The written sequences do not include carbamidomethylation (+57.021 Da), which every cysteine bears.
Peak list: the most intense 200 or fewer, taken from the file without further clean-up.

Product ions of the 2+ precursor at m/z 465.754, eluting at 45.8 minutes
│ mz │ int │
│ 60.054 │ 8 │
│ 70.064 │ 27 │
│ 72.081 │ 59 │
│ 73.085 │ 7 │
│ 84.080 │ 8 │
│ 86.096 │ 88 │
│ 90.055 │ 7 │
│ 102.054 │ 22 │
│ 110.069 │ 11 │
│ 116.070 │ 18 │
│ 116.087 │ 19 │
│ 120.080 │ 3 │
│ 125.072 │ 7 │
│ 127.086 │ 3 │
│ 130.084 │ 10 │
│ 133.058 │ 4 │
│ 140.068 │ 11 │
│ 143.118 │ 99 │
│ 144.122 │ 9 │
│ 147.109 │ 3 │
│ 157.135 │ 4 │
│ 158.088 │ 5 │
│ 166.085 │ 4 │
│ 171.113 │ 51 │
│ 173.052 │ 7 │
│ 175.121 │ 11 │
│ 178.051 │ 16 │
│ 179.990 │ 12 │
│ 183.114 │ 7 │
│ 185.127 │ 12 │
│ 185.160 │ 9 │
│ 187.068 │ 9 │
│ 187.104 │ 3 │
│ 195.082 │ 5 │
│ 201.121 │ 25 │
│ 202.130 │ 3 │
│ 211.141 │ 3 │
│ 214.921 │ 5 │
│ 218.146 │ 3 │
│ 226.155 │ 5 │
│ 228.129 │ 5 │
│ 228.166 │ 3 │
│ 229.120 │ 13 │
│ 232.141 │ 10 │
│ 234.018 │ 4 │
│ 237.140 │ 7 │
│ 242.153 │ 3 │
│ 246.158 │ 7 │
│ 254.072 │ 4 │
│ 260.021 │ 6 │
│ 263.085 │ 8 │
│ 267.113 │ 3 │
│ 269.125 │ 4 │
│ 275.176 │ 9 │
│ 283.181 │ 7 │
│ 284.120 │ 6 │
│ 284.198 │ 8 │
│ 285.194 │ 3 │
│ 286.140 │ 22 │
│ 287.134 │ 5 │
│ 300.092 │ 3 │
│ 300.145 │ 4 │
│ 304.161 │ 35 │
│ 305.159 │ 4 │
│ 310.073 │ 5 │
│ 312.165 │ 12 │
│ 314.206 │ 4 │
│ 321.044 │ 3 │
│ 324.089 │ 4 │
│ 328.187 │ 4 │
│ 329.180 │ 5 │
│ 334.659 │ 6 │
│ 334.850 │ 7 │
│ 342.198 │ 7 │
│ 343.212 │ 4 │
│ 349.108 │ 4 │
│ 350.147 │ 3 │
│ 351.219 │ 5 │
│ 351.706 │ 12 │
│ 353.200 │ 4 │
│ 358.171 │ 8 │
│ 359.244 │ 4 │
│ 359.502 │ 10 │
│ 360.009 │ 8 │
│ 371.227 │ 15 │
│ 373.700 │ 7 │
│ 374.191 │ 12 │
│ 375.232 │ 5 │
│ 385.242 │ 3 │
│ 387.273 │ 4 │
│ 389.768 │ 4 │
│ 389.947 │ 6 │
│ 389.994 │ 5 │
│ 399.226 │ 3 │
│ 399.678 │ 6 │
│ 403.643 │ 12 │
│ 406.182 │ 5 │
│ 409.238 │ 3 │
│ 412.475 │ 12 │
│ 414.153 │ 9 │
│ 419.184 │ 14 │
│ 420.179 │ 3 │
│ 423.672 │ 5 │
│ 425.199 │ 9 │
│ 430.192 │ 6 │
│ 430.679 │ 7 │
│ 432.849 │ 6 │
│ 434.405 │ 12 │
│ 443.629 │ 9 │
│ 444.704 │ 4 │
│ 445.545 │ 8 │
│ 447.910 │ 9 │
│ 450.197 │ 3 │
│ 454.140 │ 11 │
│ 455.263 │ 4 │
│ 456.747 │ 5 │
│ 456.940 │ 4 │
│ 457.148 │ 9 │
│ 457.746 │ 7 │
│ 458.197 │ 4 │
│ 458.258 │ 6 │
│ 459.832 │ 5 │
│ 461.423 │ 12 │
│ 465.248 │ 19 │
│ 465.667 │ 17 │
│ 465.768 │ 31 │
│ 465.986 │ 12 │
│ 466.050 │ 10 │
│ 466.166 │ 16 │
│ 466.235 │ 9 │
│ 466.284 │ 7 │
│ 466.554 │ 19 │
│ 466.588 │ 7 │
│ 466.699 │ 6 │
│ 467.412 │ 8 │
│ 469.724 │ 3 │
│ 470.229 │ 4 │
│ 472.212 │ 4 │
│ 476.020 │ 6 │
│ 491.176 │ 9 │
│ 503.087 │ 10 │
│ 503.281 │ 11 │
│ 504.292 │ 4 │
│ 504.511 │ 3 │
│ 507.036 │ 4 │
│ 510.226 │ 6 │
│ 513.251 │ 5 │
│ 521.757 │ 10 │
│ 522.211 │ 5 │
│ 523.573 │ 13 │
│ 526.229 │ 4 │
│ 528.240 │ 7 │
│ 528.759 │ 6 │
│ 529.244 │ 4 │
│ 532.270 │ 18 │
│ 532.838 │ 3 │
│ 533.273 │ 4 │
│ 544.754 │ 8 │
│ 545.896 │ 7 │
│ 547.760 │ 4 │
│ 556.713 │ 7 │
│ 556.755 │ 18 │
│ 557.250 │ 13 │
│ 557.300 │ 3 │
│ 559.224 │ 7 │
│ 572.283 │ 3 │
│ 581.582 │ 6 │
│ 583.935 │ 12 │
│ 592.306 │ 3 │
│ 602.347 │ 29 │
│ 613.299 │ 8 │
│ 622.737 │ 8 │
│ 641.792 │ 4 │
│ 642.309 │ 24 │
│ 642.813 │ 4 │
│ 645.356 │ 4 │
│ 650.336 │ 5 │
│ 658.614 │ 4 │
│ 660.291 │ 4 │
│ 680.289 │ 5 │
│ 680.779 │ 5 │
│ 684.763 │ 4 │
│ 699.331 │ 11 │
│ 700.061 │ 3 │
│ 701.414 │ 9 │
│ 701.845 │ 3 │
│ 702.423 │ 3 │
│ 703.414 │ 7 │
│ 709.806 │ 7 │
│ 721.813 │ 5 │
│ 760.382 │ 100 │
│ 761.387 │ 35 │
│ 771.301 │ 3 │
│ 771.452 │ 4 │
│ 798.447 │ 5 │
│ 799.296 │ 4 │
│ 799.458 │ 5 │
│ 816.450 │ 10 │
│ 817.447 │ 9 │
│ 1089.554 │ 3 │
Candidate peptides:
1. AVDLLDER | 0.90
Mods: none | Explained intensity: 32% | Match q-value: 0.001 | Protein: NOP58 family protein (sik1, I3R5F8) | Position in protein: 137-144 | Species: Haloferax mediterranei | Measured neutral mass: 929.493 Da
What each peak is:
- y6, 760.382
- a2, 143.118
- imm. L/I, 86.096
- imm. V, 72.081
- b2, 171.113
- y6 isotope, 761.387
- y2, 304.161
- imm. E, 102.054
- b3, 286.140
- y4, 532.270
- a4, 371.227
- y3, 419.184
- y1, 175.121
- a2 isotope, 144.122
- imm. V isotope, 73.085
- parent-H2O++, 456.747
- y2-NH3, 287.134
- y5, 645.356
- y4 isotope, 533.273
- int. VDL, 328.187
- b4, 399.226

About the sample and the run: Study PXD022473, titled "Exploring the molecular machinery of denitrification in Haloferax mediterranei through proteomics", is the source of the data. Sample from Haloferax mediterranei ATCC 33500. Proteins were digested with trypsin. Fragmented using CID.